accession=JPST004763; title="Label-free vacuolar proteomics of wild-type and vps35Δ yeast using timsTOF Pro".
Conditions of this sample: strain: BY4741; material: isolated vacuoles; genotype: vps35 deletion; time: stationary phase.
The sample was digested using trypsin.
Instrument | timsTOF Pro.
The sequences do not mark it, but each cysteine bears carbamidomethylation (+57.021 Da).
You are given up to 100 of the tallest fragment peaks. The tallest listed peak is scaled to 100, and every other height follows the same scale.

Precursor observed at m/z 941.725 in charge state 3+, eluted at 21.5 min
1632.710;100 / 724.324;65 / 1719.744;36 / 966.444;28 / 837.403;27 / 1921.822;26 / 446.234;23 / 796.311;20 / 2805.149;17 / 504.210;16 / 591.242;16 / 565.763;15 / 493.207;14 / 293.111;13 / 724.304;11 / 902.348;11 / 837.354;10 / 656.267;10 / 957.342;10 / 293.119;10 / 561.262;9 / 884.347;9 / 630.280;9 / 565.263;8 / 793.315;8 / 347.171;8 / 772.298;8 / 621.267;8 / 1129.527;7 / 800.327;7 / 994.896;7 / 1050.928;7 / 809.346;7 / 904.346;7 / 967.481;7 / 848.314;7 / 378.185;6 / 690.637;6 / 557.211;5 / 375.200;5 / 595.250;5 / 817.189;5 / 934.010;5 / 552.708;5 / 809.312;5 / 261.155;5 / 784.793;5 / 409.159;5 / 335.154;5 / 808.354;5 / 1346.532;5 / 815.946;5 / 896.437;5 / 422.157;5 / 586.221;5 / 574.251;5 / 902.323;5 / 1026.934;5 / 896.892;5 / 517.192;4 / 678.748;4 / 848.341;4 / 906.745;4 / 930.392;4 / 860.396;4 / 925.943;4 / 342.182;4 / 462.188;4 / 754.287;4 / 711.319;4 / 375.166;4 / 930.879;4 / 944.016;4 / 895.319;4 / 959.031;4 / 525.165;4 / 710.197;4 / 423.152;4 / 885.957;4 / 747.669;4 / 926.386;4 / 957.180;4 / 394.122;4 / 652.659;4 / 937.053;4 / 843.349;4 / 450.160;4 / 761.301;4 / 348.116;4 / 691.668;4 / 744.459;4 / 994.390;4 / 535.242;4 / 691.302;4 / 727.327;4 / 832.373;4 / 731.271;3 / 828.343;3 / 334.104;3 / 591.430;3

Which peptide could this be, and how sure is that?
1. VFMDYDMMASPNYEYEIYDANNK - 0.99

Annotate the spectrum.
1632.710 = y13 | 724.324 = y6 | 1719.744 = y14 | 966.444 = y8 | 837.403 = y7 | 1921.822 = y16 | 446.234 = y4 | 796.311 = internal-PNYEYE | 504.210 = internal-PNYE | 493.207 = b4 | 293.111 = internal-YE | 902.348 = b7 | 656.267 = b5 | 561.262 = y5 | 884.347 = b7-H2O | 565.263 = y9²⁺ | 621.267 = y10-NH3²⁺ | 1129.527 = y9 | 378.185 = b3 | 375.200 = y3 | 261.155 = y2 | 808.354 = y13-NH3²⁺ | 422.157 = internal-EYE | 1026.934 = y17²⁺ | 711.319 = y11²⁺ | 375.166 = internal-PNY | 525.165 = internal-MDYD | 394.122 = internal-DYD | 535.242 = internal-EYEI

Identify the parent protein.
Aminopeptidase Y (APE3, P37302), residues 382 to 404.